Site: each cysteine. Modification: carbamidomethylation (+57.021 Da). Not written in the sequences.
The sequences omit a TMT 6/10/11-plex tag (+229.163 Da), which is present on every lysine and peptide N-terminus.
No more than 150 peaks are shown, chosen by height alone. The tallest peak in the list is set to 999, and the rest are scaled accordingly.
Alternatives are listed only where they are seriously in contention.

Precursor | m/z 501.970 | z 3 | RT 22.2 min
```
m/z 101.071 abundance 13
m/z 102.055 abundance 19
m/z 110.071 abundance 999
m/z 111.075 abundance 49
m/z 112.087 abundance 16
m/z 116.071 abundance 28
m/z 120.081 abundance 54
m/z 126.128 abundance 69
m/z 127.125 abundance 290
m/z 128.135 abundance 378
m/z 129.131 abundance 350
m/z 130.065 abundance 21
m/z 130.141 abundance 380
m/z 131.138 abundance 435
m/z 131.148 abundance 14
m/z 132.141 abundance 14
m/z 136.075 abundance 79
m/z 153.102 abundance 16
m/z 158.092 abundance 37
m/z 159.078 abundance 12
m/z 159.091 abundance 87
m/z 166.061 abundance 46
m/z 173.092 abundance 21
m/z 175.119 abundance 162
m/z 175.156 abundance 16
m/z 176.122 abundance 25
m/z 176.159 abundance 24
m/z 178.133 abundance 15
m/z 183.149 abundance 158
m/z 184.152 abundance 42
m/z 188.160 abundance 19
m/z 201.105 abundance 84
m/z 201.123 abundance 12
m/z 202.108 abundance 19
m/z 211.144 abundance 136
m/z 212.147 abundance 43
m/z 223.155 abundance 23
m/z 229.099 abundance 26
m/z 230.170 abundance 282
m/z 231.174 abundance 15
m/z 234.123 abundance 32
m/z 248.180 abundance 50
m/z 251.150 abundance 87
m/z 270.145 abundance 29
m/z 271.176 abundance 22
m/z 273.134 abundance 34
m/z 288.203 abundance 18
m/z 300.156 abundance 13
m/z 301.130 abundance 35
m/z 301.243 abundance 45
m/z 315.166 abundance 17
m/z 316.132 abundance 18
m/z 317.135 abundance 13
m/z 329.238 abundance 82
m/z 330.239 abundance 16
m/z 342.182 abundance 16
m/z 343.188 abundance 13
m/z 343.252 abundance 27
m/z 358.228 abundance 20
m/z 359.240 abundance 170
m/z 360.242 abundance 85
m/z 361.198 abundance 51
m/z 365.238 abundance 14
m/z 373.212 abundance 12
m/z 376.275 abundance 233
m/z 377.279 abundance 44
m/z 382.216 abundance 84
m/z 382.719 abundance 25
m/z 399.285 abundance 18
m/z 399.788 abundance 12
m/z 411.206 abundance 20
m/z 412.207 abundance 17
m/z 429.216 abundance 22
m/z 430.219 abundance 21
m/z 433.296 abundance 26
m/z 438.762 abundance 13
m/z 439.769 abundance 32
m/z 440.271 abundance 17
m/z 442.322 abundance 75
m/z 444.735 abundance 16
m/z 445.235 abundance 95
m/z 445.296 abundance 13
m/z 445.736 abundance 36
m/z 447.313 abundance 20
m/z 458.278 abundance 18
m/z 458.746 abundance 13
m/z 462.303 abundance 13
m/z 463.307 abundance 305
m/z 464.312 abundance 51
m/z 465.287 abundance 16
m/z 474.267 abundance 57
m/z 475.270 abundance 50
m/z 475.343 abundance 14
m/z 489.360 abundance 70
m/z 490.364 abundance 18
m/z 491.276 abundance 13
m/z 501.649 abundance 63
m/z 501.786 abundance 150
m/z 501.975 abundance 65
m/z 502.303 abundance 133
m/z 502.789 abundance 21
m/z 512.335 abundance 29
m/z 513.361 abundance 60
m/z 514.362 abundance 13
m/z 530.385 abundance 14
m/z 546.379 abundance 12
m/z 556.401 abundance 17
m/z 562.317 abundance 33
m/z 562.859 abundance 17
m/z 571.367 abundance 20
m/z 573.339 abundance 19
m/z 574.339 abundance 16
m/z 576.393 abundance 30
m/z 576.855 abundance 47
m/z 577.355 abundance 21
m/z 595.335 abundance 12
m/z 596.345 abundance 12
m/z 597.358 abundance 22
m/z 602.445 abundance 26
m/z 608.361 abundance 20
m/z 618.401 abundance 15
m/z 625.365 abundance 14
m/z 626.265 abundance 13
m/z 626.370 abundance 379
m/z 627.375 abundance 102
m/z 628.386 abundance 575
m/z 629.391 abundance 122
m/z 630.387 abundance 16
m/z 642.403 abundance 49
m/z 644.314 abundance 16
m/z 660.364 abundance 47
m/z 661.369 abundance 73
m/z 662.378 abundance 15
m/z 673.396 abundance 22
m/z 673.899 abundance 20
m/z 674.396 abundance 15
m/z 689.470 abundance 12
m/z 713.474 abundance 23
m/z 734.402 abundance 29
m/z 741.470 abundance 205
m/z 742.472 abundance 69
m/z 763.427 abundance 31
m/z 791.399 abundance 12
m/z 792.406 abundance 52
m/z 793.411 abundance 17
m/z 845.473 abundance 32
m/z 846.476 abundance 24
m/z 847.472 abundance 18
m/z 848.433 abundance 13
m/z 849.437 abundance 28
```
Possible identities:
  VLADLHYSK: 99%
Matched intensity: 63%
Bonds covered: 8 of 8
Organism: Gallus gallus
Measured neutral mass: 1502.888 Da
Fragment assignments: 376.28 y1; 463.31 y2; 626.37 y3; 763.43 y4; 382.22 y4++; 438.76 y5++; 329.24 b1; 442.32 b2; 513.36 b3; 628.39 b4; 741.47 b5; 439.77 b6++; 445.30 y2-H2O; 608.36 y3-H2O; 373.21 y4-H2O++; 301.24 a1; 713.47 a5; 223.16 internal LH-CO; 251.15 internal LH; 273.13 internal HY-CO; 300.16 internal LAD; 301.13 internal HY; 110.07 Imm-H; 136.08 Imm-Y; 230.17 cleaved tag; 126.13 reporter ion; 127.13 reporter ion; 128.14 reporter ion; 129.13 reporter ion; 130.14 reporter ion; 131.14 reporter ion; 131.15 reporter ion; 111.08 Imm-H iso1; 132.14 reporter ion iso1; 231.17 cleaved tag iso1; 330.24 b1 iso1; 377.28 y1 iso1; 382.72 y4++ iso1; 440.27 b6++ iso1; 464.31 y2 iso1; 514.36 b3 iso1; 627.38 y3 iso1; 629.39 b4 iso1; 742.47 b5 iso1

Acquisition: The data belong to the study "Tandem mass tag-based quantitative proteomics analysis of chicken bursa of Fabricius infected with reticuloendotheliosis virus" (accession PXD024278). The sample derives from Gallus gallus. The sample: strain: specific-pathogen-free chicken; material: bursa of Fabricius; fraction: 8. Peptides were generated by digestion with trypsin. Instrument used: Q Exactive Plus. Fragmentation used: HCD.